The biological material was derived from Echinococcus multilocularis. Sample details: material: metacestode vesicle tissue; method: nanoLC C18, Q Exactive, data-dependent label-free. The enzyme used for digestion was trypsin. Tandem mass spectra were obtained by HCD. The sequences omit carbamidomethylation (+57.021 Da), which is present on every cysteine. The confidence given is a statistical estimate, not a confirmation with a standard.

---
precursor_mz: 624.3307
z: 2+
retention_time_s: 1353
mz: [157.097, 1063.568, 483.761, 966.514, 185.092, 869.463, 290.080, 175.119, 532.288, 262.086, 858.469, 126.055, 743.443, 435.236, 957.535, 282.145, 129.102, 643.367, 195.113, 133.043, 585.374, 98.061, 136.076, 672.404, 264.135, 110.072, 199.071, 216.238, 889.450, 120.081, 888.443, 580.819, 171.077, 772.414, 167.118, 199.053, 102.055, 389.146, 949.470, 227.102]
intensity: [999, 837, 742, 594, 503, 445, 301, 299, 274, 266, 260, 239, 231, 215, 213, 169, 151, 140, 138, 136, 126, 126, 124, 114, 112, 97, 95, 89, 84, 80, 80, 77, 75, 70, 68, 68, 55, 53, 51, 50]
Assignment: SPPPPEFIAHR
Certainty: 0.99
Formula: C58H86N16O15; Precursor error: +0.8 ppm; Intensity explained: 67%; Bonds covered: 7 of 10; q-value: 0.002; From protein: threonine--tRNA ligase (EmuJ_000375800, A0A068Y0I8); Protein positions: 39-49; Organism: Echinococcus multilocularis; Precursor neutral mass: 1246.647 Da; Termini: one end was not made by the enzyme; Residues whose order the peaks leave open: F7-H10
Peaks accounted for: 175.119 is y1; 643.367 is y5; 772.414 is y6; 869.463 is y7; 435.236 is y7 2+; 966.514 is y8; 483.761 is y8 2+; 1063.568 is y9; 532.288 is y9 2+; 580.819 is y10 2+; 185.092 is b2; 282.145 is b3; 264.135 is b3-H2O; 157.097 is a2; 167.118 is internal PP-CO; 195.113 is internal PP; 227.102 is internal PE; 102.055 is immonium E; 110.072 is immonium H; 120.081 is immonium F